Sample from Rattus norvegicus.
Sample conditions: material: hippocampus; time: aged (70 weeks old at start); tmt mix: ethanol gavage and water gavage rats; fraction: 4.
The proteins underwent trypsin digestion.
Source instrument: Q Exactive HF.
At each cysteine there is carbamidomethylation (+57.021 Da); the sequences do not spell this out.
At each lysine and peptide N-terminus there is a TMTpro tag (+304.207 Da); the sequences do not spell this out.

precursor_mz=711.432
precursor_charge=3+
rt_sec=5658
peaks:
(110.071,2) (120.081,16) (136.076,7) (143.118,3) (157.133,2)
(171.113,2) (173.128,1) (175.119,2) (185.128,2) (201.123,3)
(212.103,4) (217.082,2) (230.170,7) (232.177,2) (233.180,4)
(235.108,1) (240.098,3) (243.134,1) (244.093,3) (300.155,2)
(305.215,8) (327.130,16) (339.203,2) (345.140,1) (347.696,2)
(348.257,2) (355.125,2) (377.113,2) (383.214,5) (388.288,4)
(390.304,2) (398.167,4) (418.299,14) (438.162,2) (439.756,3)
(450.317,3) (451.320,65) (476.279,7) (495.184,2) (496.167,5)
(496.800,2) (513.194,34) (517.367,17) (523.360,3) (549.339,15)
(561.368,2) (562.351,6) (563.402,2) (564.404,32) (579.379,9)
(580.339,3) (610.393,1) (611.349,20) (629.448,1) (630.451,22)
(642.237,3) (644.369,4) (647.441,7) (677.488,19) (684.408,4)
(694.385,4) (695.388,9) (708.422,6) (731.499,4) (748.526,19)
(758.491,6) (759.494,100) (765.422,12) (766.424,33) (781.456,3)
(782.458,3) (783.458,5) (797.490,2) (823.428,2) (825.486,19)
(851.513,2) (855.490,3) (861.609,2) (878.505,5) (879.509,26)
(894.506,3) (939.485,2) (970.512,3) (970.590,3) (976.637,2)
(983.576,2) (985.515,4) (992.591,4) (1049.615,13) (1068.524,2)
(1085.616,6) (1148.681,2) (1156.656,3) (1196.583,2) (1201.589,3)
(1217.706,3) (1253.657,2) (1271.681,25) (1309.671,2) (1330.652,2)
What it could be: {"LVLEPNDADIALLK": 0.99}
Elemental formula: C85[13C]14H168N18[15N]4O28
Calculated mass: 2131.2750 Da
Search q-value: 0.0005
Source protein: Plasminogen (Plg, Q01177)
Residues: 659-672
Species: Rattus norvegicus
Residues the ladder does not order: P5-N6
Marked peaks: 157.133 is internal-IA-CO; 185.128 is internal-IA; 212.103 is internal-PN; 243.134 is internal-LE; 300.155 is internal-ADI; 305.215 is whole tag; 327.130 is internal-PND; 390.304 is a1; 398.167 is internal-PNDA; 418.299 is b1; 451.320 is y1; 513.194 is internal-PNDAD; 517.367 is b2; 564.404 is y2; 630.451 is b3; 677.488 is y3; 731.499 is y4-NH3; 748.526 is y4; 759.494 is b4; 861.609 is y5; 970.590 is b6; 976.637 is y6; 1085.616 is b7; 1156.656 is b8; 1271.681 is b9
Probably mixed in: FGANAILGVSLAVCK, 3+, precursor 710.09. Ions: 580.339 is b3; 611.349 is y2; 694.385 is b4; 765.422 is b5; 781.456 is y4; 878.505 is b6